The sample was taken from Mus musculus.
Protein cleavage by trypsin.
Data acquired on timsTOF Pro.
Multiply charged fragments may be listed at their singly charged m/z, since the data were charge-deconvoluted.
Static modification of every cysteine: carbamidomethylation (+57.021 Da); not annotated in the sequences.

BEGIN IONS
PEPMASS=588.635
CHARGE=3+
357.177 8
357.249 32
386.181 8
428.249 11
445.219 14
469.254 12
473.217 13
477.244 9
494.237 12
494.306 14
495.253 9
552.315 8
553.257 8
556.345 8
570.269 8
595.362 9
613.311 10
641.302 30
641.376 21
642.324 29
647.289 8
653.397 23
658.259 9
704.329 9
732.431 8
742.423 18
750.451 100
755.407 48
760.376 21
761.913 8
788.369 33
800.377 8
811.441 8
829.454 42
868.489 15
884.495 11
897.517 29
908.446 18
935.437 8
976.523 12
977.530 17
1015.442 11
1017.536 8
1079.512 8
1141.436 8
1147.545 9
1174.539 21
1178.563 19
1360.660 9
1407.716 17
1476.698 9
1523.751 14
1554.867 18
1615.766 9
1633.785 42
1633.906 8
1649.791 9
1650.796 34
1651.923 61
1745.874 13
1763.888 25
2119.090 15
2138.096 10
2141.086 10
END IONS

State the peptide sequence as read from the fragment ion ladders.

The 3+ precursor at m/z 588.635 corresponds to a neutral mass of 1762.883 Da.

y series | from C-terminus | start H2O + H+ (19.018):
y? 357.249: +338.231 = residues left unassigned
y? 494.306: +137.057 = H
y? 641.376: +147.070 = F
y? 742.423: +101.047 = T
y? 829.454: +87.031 = S
y? 976.523: +147.069 = F
y? 1407.716: +431.193 = residues left unassigned
y? 1650.796: +243.080 = possibly D + Q, or E + N (order not shown)
Whole peptide (MH+) minus the last y ion: 113.09 = L/I

b ions read from the N-terminal end; the starting point is a proton (1.007):
b? 357.177: +356.170 = residues left unassigned
b? 494.237: +137.060 = H
b? 641.302: +147.065 = F
b? 788.369: +147.067 = F
b? 935.437: +147.068 = F

That gives L(243.080 Da)HFFFSTFH(338.231 Da); these steps do not settle the rest. L stands for leucine or isoleucine, which have the same mass.

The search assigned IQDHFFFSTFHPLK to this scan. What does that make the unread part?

QD accounts for the 243.080 gap (calc. 243.086).
PLK accounts for the 338.231 gap (calc. 338.232).
Total: 1762.883 Da calculated, 1762.883 Da from the precursor.

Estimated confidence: 99%
Ions assigned: 829.454 (y7+) | 1633.785 (y13-NH3+) | 1650.796 (y13+) | 788.369 (b6+) | 357.249 (y3+) | 641.302 (b5+) | 1763.888 (precursor+) | 641.376 (y5+) | 760.376 (a6+) | 742.423 (y6+) | 1407.716 (y11+) | 494.306 (y4+) | 473.217 (internal STFH) | 494.237 (b4+) | 976.523 (y8+) | 613.311 (a5+) | 704.329 (b11++) | 357.177 (b3+) | 935.437 (b7+) | 386.181 (internal TFH) | 553.257 (b9-H2O++) | 811.441 (y7-H2O+)